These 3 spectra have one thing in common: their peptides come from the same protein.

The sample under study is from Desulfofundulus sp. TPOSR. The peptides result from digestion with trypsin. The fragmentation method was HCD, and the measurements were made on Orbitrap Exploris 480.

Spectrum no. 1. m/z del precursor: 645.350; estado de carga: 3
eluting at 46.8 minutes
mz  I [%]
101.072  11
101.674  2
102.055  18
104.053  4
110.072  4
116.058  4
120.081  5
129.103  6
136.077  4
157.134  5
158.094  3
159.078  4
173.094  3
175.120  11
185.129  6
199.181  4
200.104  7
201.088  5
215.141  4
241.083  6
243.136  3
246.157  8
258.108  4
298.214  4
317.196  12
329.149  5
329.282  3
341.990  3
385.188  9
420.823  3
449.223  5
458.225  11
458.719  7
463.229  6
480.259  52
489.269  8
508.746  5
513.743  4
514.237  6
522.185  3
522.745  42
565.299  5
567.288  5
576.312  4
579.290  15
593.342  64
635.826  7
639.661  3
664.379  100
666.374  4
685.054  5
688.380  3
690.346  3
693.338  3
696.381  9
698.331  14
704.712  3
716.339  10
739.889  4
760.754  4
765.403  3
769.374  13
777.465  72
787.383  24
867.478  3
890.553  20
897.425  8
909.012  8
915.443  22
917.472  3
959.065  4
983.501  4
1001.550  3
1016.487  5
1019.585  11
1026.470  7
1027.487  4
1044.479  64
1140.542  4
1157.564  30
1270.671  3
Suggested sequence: EAVREMAQELLALYAAR
Certainty: near certain
Interpreted peaks:
101.07: imm. Q
102.06: a1
104.05: imm. M
136.08: imm. Y
157.13: internal LA-CO
158.09: y1-NH3
173.09: a2
175.12: y1
185.13: internal LA
200.10: internal AQ
201.09: b2
215.14: internal EL-CO
243.14: internal EL
246.16: y2
258.11: internal QE
298.21: internal LLA
317.20: y3
329.15: internal AQE
385.19: b7-H2O++
449.22: b8-H2O++
458.23: b8++
463.23: y4-NH3
480.26: y4
513.74: b9-H2O++
514.24: b9-NH3++
522.75: b9++
567.29: b5-H2O
576.31: y5-NH3
579.29: b10++
593.34: y5
635.83: b11++
639.66: prec-NH3+++
664.38: y6
666.37: y12-H2O++
698.33: b6-H2O
716.34: b6
739.89: y13++
769.37: b7-H2O
777.47: y7
787.38: b7
867.48: y15++
890.55: y8
897.43: b8-H2O
915.44: b8
1016.49: a9
1019.59: y9
1026.47: b9-H2O
1044.48: b9
1140.54: b10-NH3
1157.56: b10
1270.67: b11

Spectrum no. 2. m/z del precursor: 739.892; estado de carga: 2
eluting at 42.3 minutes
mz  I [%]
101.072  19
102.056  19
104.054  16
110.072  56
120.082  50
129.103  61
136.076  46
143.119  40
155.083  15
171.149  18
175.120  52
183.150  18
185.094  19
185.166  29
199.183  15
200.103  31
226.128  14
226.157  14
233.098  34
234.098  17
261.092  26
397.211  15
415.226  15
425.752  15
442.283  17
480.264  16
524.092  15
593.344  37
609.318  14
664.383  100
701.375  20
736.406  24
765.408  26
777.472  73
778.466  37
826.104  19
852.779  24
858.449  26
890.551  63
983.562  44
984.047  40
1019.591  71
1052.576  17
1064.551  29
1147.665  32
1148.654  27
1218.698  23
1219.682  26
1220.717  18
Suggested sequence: EMAQELLALYAAR
Certainty: near certain
Interpreted peaks:
101.07: imm. Q
102.06: a1
104.05: imm. M
136.08: imm. Y
175.12: y1
200.10: internal AQ
233.10: a2
261.09: b2
480.26: y4
593.34: y5
664.38: y6
777.47: y7
890.55: y8
1019.59: y9
1147.67: y10
1218.70: y11

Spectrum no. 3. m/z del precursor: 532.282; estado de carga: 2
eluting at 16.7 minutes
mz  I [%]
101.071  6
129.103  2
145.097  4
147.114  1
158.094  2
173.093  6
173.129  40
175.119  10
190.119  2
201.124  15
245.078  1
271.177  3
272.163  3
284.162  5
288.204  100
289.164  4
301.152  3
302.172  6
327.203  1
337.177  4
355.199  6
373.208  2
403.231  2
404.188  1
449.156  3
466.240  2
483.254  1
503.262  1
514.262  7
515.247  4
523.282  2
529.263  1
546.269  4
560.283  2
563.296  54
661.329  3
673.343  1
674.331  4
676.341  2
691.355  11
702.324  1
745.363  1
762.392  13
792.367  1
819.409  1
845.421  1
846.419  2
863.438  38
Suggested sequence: SITAQPGSFR
Certainty: near certain
Interpreted peaks:
101.07: imm. Q
145.10: internal TA-CO
158.09: y1-NH3
173.09: internal TA
173.13: a2
175.12: y1
201.12: b2
284.16: b3-H2O
301.15: internal TAQ
302.17: b3
337.18: y6-H2O++
355.20: b4-H2O
373.21: b4
466.24: y4
483.25: b5-H2O
523.28: prec-H2O++
546.27: y5-NH3
563.30: y5
673.34: y6-H2O
674.33: y6-NH3
691.36: y6
745.36: y7-NH3
762.39: y7
845.42: y8-H2O
846.42: y8-NH3
863.44: y8

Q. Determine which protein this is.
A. Transcription-repair-coupling factor (mfd, A0A1M6CV86, Desulfofundulus thermosubterraneus).

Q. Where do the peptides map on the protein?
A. EAVREMAQELLALYAAR (587-603), EMAQELLALYAAR (591-603), SITAQPGSFR (1100-1109).

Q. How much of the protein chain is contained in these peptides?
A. They account for 27 of the protein's 1179 residues (2%).